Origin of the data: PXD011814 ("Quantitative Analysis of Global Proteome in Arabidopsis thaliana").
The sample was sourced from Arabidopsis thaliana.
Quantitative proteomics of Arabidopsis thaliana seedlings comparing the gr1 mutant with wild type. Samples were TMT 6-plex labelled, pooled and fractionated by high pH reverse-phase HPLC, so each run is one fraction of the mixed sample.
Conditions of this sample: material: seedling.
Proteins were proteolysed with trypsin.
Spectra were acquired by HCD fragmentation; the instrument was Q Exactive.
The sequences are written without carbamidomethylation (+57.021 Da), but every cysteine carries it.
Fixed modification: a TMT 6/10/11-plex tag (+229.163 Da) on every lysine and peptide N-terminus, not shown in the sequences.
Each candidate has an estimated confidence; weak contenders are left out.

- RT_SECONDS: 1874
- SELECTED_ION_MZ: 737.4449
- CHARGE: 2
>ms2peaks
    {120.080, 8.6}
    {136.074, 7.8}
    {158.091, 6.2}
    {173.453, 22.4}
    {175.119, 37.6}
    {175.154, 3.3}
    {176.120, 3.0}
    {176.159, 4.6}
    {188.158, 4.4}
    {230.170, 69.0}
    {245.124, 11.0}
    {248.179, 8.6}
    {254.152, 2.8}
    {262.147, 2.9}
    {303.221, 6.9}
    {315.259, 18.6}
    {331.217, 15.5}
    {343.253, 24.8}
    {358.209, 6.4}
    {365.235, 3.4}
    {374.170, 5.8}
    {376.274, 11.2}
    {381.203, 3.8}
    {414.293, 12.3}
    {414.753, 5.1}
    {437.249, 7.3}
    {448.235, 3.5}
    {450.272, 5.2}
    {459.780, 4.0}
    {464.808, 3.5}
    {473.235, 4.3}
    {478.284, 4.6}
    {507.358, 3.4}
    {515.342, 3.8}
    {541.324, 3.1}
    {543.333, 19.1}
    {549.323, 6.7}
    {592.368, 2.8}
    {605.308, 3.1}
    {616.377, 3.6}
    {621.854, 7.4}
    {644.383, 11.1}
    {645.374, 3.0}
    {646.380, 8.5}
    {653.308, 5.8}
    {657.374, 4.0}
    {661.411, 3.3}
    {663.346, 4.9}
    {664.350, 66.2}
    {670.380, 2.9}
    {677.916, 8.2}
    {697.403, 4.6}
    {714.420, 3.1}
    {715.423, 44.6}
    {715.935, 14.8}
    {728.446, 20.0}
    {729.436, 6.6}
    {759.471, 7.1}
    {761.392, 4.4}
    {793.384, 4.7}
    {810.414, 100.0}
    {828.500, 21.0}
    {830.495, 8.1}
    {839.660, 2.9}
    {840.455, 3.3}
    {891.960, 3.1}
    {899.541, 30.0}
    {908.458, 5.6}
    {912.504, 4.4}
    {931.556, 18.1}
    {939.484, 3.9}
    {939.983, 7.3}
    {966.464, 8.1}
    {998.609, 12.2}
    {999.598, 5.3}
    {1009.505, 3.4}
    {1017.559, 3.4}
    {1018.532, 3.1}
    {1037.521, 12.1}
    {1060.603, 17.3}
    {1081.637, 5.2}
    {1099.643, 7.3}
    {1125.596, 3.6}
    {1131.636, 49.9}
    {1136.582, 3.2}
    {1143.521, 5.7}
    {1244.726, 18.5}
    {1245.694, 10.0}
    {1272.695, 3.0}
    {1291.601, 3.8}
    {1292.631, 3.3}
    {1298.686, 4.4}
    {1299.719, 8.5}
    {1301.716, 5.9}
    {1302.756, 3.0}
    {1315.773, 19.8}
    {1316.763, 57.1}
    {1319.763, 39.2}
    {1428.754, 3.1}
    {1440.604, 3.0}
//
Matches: {"LAETAIAVTLSR": 0.99}
Mods: only the fixed ones
Calculated monoisotopic mass: 1472.8765 Da
Cleavages seen: 11 of 11
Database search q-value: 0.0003
Observed mass: 1472.875 Da
Residues whose order the peaks leave open: none
Annotated peaks: 158.091 y1-NH3; 175.119 y1; 176.120 y1 isotope; 230.170 tag ion; 245.124 y2-NH3; 262.147 y2; 315.259 a1; 343.253 b1; 358.209 y3-NH3; 414.293 b2; 515.342 a3; 543.333 b3; 644.383 b4; 646.380 y6; 697.403 b5-H2O; 715.423 b5; 728.446 p-H2O++; 759.471 y7; 828.500 b6; 899.541 b7; 931.556 y9; 998.609 b8; 1060.603 y10; 1081.637 b9-H2O; 1099.643 b9; 1131.636 y11
Probable second peptide in the scan: TFADPFEVYR, charge 2, m/z 737.38; its peaks: 437.249 y3; 478.284 b2; 549.323 b3; 664.350 b4; 810.414 y6; 1136.582 b8